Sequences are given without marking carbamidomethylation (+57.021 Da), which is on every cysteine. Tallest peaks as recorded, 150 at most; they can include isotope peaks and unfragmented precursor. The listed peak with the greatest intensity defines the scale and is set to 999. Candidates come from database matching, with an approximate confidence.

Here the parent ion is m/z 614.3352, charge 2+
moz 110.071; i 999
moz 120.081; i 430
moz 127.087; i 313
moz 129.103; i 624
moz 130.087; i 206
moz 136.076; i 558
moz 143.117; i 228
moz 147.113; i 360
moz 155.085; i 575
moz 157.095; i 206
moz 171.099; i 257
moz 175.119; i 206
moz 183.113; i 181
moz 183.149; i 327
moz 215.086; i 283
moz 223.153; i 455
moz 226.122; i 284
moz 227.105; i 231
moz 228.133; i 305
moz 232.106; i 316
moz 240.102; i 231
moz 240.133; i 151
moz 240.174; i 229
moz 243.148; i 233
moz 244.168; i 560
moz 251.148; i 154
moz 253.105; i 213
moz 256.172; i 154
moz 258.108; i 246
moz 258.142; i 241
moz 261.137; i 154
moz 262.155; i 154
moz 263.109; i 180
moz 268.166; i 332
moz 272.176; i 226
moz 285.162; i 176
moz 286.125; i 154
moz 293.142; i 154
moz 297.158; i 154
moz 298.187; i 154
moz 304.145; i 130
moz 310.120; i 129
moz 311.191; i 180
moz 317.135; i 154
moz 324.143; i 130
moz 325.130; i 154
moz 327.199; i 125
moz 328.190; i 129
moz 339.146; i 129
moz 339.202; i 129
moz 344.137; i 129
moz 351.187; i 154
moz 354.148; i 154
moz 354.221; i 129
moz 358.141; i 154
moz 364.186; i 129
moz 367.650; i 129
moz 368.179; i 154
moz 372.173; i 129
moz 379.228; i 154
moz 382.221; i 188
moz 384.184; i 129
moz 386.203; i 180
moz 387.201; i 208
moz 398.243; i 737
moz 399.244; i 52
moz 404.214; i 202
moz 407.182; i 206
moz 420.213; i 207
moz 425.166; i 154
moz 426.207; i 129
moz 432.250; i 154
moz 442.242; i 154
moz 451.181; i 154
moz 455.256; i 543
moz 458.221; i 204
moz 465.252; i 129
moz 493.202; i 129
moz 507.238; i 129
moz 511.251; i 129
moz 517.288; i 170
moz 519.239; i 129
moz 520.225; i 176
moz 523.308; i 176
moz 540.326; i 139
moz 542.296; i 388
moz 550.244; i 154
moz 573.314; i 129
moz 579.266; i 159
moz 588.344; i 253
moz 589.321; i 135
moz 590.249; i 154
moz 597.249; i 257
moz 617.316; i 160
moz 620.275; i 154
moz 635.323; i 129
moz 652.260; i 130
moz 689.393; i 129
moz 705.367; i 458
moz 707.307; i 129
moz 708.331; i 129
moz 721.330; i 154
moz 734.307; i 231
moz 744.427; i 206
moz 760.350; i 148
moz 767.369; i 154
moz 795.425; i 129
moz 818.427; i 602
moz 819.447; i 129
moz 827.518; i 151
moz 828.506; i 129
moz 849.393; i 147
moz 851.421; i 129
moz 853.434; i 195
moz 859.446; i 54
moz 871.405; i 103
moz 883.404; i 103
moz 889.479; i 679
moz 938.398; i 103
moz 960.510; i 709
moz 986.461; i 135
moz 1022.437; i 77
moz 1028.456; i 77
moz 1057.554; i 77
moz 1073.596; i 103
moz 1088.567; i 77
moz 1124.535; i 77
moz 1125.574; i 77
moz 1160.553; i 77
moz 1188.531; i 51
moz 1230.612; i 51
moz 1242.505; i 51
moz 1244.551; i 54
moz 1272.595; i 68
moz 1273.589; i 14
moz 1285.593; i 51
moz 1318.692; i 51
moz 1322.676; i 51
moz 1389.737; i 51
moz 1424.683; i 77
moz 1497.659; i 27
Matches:
1) GPIAALYSGPGPK - probable
Mods: none | Molecular formula: C57H90N14O16 | Intensity explained: 28% | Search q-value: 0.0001 | From protein: Outer dense fiber of sperm tails 3B (G1TM92) | Protein's organism: Oryctolagus cuniculus | Observed mass: 1226.656 Da
Assigned peaks: 147.11 y1, 244.17 y2, 398.24 y4, 455.26 y5, 542.30 y6, 705.37 y7, 818.43 y8, 889.48 y9, 960.51 y10, 1073.60 y11, 268.17 b3, 339.20 b4, 129.10 y1-H2O, 130.09 y1-NH3, 127.09 a2, 240.17 a3, 364.19 int LYS, 136.08 immonium Y, 399.24 y4 isotope

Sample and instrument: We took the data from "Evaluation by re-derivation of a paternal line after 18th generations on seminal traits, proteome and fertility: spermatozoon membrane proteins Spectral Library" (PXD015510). The biological material was derived from Oryctolagus cuniculus cuniculus. The study asks whether 18 generations of selection for daily growth in a paternal rabbit line changed seminal traits, seminal plasma and sperm proteome, and fertility, comparing two groups re-derived from vitrified embryos. This dataset is the spectral library for spermatozoon membrane proteins, built from a pool of all membrane samples. The sample: strain: paternal line R; material: spermatozoa. Digestion of the proteins employed trypsin. These spectra were measured on TripleTOF 5600.